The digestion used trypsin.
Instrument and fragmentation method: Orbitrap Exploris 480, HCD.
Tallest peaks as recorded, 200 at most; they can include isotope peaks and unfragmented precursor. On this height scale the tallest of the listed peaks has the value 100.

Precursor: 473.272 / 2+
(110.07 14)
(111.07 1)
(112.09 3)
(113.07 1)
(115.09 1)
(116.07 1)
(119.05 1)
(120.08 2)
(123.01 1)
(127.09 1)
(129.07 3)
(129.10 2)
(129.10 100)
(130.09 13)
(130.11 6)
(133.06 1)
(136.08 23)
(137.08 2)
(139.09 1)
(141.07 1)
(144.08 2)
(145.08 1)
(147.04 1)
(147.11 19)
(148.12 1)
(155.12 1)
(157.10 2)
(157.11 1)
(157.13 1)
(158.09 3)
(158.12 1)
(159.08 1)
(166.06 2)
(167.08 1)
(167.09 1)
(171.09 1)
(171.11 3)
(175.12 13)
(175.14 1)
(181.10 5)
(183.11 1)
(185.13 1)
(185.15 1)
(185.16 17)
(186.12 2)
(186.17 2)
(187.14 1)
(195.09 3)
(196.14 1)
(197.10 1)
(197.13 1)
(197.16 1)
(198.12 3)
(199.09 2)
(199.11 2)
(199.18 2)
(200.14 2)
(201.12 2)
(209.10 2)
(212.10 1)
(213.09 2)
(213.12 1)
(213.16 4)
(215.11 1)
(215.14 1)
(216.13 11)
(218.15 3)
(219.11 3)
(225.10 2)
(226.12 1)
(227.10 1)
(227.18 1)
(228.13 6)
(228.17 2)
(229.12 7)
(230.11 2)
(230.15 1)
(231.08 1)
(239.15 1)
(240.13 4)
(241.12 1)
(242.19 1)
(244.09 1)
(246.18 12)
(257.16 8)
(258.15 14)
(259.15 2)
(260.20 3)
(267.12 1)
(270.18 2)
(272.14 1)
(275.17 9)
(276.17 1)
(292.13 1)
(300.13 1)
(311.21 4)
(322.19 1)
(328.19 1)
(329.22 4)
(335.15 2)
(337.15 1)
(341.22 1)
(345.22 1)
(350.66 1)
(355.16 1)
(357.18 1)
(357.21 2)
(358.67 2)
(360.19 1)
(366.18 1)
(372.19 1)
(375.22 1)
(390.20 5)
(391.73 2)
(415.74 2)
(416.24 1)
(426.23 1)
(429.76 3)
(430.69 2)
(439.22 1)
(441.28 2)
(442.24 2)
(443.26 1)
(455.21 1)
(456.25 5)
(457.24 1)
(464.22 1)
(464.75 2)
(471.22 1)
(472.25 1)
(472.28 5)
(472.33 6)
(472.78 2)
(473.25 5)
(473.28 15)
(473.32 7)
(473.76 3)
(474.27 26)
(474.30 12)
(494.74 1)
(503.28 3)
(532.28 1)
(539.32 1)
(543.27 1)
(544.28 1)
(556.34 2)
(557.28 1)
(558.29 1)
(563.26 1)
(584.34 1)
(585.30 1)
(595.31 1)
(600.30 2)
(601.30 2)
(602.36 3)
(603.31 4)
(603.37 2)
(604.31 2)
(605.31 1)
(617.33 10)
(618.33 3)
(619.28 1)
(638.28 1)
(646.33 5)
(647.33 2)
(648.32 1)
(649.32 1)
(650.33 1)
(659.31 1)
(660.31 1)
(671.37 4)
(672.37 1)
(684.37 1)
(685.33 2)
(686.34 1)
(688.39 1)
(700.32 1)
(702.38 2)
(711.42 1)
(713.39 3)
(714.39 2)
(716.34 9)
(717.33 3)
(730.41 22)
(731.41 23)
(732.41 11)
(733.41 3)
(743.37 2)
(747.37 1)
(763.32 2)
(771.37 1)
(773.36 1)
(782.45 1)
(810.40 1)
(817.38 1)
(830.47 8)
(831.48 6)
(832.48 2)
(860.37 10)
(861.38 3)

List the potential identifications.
{"SKLNLDQK": 0.99}

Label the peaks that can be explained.
y1-H2O = 129.10, y6 = 730.41, y1 = 147.11, y2-NH3 = 258.15, y1-NH3 = 130.09, b2 = 216.13, y5 = 617.33, y2 = 275.17, y2-H2O = 257.16, y1-H2O M+1 = 130.11, y3 = 390.20, b3 = 329.22, b6 = 671.37, b3-H2O = 311.21, y4 = 503.28, y5 M+1 = 618.33, b2-H2O = 198.12, y7^2 = 429.76, b2-NH3 = 199.11, y2-NH3 M+1 = 259.15, y5-NH3 = 600.30, b5 = 556.34, y2 M+1 = 276.17, b4-NH3 = 426.23, b6 M+1 = 672.37, b4 = 443.26, b5-NH3 = 539.32, LNL internal = 341.22, y3-H2O = 372.19, y1 M+1 = 148.12, LDQ internal = 357.18, NLDQ internal = 471.22

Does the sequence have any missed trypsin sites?
1 in total, after K2.

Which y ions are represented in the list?
y1, y2, y3, y4, y5, y6 and y7.

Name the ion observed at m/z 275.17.
mz=275.17; ion=y2; description=the last 2 residues (QK), charge 1+

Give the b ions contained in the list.
b2, b3, b4, b5 and b6.